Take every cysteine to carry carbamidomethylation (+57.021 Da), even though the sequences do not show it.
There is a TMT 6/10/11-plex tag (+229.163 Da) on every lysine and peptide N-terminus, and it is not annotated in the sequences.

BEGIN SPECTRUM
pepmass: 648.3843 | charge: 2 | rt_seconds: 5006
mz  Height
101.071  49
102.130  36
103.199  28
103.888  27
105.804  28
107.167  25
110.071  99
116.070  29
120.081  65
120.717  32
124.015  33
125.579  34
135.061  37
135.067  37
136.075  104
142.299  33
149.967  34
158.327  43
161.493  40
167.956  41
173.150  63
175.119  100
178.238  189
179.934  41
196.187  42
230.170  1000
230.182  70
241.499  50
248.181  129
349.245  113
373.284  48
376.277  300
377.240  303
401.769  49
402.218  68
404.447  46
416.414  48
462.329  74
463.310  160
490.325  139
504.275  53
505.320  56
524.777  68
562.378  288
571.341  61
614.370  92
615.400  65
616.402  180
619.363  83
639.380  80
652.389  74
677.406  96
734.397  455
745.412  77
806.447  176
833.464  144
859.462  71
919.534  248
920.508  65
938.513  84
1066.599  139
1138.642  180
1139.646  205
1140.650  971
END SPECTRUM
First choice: FIEDVSK
Estimated probability: 99%
Other candidates: none close
Error: +0.2 ppm
Matched intensity: 47%
Protein match: argininosuccinate synthase (ASS1, A0ABI7Y4R5)
Position in protein: 111-117
Protein's organism: Felis catus
Precursor neutral mass: 1294.754 Da
Peptide ends: one end was not made by the enzyme
Residues whose order the peaks leave open: none
Annotation:
ion	m/z
y(1) +K	376.277
y(2) +S	463.310
y(3) +V	562.378
y(4) +D	677.406
y(5) +E	806.447
y(6) +I	919.534
b(1) +F	377.240
b(2) +I	490.325
b(3) +E	619.363
b(4) +D	734.397
b(5) +V	833.464
a(1)	349.245
a(2)	462.329
parent-18^2	639.380
immonium F	120.081
whole tag	230.170

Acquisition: Sample from Felis catus. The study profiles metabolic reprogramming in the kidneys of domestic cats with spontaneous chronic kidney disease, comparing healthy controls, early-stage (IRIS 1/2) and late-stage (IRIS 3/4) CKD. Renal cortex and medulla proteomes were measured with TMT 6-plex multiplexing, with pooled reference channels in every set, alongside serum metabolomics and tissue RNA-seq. Sample conditions: material: kidney cortex. Proteins were proteolysed with trypsin. MS used: Orbitrap Fusion Lumos.